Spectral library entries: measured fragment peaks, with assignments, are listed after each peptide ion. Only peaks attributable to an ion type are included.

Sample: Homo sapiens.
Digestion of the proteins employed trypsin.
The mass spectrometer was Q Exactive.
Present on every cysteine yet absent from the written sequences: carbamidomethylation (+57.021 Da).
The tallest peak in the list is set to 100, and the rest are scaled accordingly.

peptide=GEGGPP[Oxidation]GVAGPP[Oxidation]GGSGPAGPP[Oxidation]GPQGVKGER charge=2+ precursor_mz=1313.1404
[285.155, 11] = int. QGV,
[361.183, 37] = y3,
[367.197, 15] = int. PP[Oxidation]GV,
[438.238, 8] = int. PP[Oxidation]GVA,
[489.278, 24] = y4,
[639.311, 10] = a8,
[645.367, 16] = y6,
[649.294, 18] = b8-H2O,
[667.305, 37] = b8,
[720.334, 19] = b9-H2O,
[738.341, 38] = b9,
[777.345, 14] = b10-H2O,
[795.360, 31] = b10,
[870.475, 17] = y8,
[892.412, 9] = b11,
[915.959, 56] = y20^2+,
[927.501, 10] = y9,
[944.469, 38] = y21^2+,
[979.989, 36] = y22^2+,
[1029.520, 8] = y23^2+,
[1040.549, 29] = y10,
[1119.512, 9] = b14,
[1137.600, 77] = y11,
[1154.564, 9] = y26-NH3^2+,
[1163.089, 100] = y26^2+,
[1191.604, 17] = y27^2+,
[1194.622, 66] = y12,
[1206.542, 11] = b15,
[1220.108, 51] = y28^2+,
[1263.570, 10] = b16,
[1304.122, 32] = precursor-H2O^2+,
[1362.713, 27] = y14,
[1413.638, 7] = b18-H2O,
[1419.732, 36] = y15,
[1431.649, 17] = b18,
[1470.672, 10] = b19-H2O,
[1488.675, 27] = b19,
[1506.756, 16] = y16,
[1563.801, 15] = y17,
[1620.812, 14] = y18,
[1733.863, 35] = y19,
[1830.914, 65] = y20,
[1870.919, 7] = y21-NH3,
[1887.940, 97] = y21,
[1958.974, 69] = y22,
[2115.062, 7] = y24,
[2228.078, 24] = y25,
[2265.112, 9] = b27
Assignment confidence: strong